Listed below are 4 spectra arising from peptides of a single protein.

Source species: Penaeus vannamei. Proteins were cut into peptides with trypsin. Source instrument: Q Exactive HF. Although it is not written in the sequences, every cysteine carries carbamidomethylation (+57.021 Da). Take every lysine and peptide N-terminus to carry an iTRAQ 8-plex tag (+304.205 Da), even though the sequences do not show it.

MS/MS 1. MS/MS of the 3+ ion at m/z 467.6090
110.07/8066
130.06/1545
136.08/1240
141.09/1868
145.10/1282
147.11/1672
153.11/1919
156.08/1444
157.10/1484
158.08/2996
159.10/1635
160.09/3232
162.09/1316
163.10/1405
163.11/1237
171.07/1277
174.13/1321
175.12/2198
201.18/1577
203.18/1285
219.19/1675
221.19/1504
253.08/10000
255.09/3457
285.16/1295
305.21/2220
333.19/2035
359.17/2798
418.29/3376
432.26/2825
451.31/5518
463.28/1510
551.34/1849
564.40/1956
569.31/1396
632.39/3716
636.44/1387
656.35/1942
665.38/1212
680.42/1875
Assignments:
- immonium H, 110.07
- y1, 175.12
- y5++, 285.16
- y3, 333.19
- b1, 418.29
- y4, 432.26
- y5, 569.31
- b3, 632.39
- y6, 656.35
Assignment: LVDISHVASR
ID confidence: near certain, 99%
Other contenders: none found

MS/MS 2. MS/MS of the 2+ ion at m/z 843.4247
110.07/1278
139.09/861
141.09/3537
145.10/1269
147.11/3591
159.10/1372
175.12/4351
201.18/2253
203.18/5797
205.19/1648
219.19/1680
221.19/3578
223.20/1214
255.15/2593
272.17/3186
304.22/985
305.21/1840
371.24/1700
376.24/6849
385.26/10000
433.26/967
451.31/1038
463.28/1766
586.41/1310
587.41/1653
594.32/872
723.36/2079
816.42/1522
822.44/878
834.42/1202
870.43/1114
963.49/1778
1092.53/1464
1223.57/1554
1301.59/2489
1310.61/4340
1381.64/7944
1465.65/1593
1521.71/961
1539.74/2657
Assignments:
- y1, 175.12
- y2-NH3, 255.15
- y2, 272.17
- b1, 376.24
- y3, 385.26
- b2, 463.28
- b3, 594.32
- b4, 723.36
- y7, 816.42
- parent-H2O++, 834.42
- b5, 870.43
- y8, 963.49
- y9, 1092.53
- y10, 1223.57
- b9, 1301.59
- y11, 1310.61
Assignment: ASMEFSQTDLPR
ID confidence: near certain, 99%
Other contenders: none found

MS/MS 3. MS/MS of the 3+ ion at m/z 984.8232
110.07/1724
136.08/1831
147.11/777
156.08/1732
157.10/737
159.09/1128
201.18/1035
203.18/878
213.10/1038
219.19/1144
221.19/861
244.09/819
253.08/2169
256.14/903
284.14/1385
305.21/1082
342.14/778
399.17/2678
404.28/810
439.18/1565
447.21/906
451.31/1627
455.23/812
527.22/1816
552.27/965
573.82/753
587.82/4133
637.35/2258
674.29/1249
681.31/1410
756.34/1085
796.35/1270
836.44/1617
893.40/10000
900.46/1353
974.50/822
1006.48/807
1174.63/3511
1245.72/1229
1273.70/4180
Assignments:
- immonium H, 110.07
- y1, 156.08
- immonium W, 159.09
- y2, 213.10
- int(DQ), 244.09
- int(PW-CO), 256.14
- int(PW), 284.14
- y3, 342.14
- int(PWD), 399.17
- b1, 404.28
- int(PPED), 439.18
- y8++, 447.21
- y4, 455.23
- int(PWDQ), 527.22
- int(PPEDI), 552.27
- b8++, 587.82
- b9++, 637.35
- int(PWDQF), 674.29
- int(PPEDIE), 681.31
- y7, 796.35
- b12++, 836.44
- y8, 893.40
- b13++, 900.46
- y9, 1006.48
- b8, 1174.63
- b9, 1273.70
Assignment: VRDELAGEVPWDQFIPPEDIEGH
ID confidence: near certain, 99%
Other contenders: none found

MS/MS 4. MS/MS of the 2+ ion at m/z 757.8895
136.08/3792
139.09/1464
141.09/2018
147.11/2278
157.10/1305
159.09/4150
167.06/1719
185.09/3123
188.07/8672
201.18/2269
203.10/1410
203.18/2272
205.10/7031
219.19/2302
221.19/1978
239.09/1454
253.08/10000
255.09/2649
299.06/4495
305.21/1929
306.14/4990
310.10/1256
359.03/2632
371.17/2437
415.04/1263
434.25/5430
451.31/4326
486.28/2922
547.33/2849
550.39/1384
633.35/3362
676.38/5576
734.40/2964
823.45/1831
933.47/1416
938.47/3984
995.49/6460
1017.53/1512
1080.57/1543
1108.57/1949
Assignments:
- immonium W, 159.09
- y1, 205.10
- y2, 306.14
- b1, 434.25
- b2, 547.33
- b3, 676.38
- b4, 823.45
- b5, 938.47
- b6, 995.49
- b7, 1108.57
Assignment: ELEFDGLTTW
ID confidence: near certain, 99%
Other contenders: none found

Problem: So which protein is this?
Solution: Dipeptidase (C7M84_002357, A0A423TR38).

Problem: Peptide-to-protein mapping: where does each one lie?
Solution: ASMEFSQTDLPR (185-196), ELEFDGLTTW (314-323), LVDISHVASR (337-346), VRDELAGEVPWDQFIPPEDIEGH (461-483).

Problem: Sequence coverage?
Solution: The covered part amounts to 55 of 491 residues (11%).